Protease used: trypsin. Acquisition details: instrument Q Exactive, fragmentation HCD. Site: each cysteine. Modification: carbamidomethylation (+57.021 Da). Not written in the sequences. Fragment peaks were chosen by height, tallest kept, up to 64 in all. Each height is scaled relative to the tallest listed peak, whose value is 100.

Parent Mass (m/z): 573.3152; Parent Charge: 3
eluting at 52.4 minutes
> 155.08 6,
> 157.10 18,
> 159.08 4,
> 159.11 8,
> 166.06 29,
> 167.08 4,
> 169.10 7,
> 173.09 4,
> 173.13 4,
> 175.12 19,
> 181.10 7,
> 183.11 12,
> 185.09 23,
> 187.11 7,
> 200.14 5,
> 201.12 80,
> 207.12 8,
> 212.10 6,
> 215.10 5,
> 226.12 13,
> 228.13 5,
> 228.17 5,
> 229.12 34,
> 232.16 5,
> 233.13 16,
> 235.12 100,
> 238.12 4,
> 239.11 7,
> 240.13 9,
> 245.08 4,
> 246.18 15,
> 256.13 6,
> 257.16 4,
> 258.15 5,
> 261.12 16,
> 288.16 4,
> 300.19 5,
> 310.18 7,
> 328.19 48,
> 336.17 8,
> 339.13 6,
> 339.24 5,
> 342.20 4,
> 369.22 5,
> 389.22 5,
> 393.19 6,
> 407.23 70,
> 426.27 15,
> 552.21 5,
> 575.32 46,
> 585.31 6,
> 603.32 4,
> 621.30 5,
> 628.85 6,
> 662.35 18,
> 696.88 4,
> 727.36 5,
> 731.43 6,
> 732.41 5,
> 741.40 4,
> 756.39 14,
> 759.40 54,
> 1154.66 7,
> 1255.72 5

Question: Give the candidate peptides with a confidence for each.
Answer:
1. VEPHTGPLKPSPAPYK, confident, 99%

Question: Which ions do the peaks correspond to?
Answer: 201.12 is a_2, 229.12 is b_2, 238.12 is int. TGP-H2O, 256.13 is int. TGP, 288.16 is y_5++, 310.18 is y_2, 336.17 is int. PHT, 339.24 is int. PLK, 369.22 is int. TGPL, 389.22 is y_3-H2O, 393.19 is int. PHTG, 407.23 is y_3, 426.27 is int. LKPS, 575.32 is y_5, 603.32 is int. PHTGPL, 621.30 is b_6, 662.35 is y_6, 696.88 is y_13++, 741.40 is y_7-H2O, 759.40 is y_7, 1154.66 is y_11

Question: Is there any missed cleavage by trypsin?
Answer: Missed sites: 0.

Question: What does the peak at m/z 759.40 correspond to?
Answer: The peak at m/z 759.40 is assigned to y_7, which represents the last 7 residues (PSPAPYK), charge 1+.

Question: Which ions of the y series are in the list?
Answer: y2, y3, y5, y6, y7, y11 and y13.